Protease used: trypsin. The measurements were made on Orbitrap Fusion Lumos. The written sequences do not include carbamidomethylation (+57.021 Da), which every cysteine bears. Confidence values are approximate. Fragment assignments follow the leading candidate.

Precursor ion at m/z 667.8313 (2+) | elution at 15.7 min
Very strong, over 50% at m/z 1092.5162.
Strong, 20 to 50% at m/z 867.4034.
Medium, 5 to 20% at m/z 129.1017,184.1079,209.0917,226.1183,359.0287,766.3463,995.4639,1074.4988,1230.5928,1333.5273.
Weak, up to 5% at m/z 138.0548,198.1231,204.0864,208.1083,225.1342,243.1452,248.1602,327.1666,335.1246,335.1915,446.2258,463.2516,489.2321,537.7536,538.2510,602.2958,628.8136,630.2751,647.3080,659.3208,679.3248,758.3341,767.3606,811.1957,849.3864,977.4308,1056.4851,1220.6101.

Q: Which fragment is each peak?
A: 248.1602 y2+ +TK, 335.1915 y3+ +S, 463.2516 y4+ +Q, 679.3248 y6+ +SE, 867.4034 y8+ +TS, 995.4639 y9+ +Q, 1092.5162 y10+ +P, 1220.6101 y11+ +K, 243.1452 b2+ +NK, 129.1017 y1-H2O+, 446.2258 y4-NH3+, 849.3864 y8-H2O+, 489.2321 y9-H2O++, 1074.4988 y10-H2O+, 537.7536 y10-H2O++, 538.2510 y10-NH3++, 602.2958 y11-NH3++, 225.1342 b2-H2O+, 226.1183 b2-NH3+, 659.3208 precursor-NH3++, 327.1666 int PQT, 630.2751 int PQTSSE

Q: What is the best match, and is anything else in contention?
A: NKPQTSSEQSTK
Estimated confidence: confident
Other contenders: none found